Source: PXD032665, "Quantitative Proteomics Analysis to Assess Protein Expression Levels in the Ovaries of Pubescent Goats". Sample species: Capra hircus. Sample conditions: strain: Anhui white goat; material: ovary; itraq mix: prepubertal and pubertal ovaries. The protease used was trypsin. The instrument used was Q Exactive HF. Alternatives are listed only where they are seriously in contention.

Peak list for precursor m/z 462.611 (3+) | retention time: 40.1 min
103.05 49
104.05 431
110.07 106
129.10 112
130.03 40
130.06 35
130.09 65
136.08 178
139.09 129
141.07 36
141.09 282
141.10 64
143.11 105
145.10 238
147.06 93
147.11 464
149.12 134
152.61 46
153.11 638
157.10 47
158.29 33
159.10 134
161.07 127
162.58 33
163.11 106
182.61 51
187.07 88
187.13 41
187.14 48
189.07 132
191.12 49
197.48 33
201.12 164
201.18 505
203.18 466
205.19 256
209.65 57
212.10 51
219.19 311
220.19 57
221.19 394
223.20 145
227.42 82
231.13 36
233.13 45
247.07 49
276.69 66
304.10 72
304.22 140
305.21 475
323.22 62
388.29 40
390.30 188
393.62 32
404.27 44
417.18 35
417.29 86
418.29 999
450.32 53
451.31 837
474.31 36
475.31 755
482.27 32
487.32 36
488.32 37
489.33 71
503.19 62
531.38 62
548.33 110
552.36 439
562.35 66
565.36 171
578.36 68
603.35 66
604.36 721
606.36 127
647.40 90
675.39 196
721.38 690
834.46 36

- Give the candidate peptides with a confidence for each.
  (+304.21)-LGMDLTK(+304.21) (very strong, 98%)

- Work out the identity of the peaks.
  451.31 is y1 | 552.36 is y2 | 276.69 is y2²⁺ | 418.29 is b1 | 475.31 is b2 | 606.36 is b3 | 721.38 is b4 | 834.46 is b5 | 390.30 is a1 | 578.36 is a3 | 304.10 is internal GMD | 104.05 is immonium M | 305.21 is tag ion